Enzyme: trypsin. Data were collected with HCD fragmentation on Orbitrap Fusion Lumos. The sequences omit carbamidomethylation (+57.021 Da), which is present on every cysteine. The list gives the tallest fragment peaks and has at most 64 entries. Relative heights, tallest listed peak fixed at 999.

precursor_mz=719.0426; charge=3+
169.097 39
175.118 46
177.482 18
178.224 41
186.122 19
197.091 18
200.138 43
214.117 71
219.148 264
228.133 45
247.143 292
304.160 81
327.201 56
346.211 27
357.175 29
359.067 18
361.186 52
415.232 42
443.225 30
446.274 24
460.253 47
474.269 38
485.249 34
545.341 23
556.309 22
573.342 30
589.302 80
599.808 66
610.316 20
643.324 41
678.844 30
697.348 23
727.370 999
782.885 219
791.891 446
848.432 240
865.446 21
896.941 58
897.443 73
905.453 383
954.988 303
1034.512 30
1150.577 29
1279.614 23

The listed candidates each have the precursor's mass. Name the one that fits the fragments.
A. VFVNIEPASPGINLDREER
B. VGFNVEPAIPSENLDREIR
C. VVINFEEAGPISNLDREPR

The answer is A. Totals of matched b and y ions: 15 for A, 3 for B and 5 for C.

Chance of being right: 99%
Peak assignments: int(PA) = 169.097 | y1 = 175.118 | int(VN-28) = 186.122 | int(NI-28) = 200.138 | int(VN) = 214.117 | a2 = 219.148 | int(NI) = 228.133 | b2 = 247.143 | y2 = 304.160 | int(VNI) = 327.201 | b3 = 346.211 | int(NIE) = 357.175 | int(FVN) = 361.186 | b4-17 = 443.225 | b4 = 460.253 | int(FVNI) = 474.269 | a5 = 545.341 | b5-17 = 556.309 | b5 = 573.342 | y4 = 589.302 | y10^2 = 599.808 | int(PGINLD) = 610.316 | y11^2 = 643.324 | y12^2 = 678.844 | y13^2 = 727.370 | y14-18^2 = 782.885 | y14^2 = 791.891 | y15^2 = 848.432 | y16-17^2 = 896.941 | y16-17^2+i = 897.443 | y16^2 = 905.453 | y17^2 = 954.988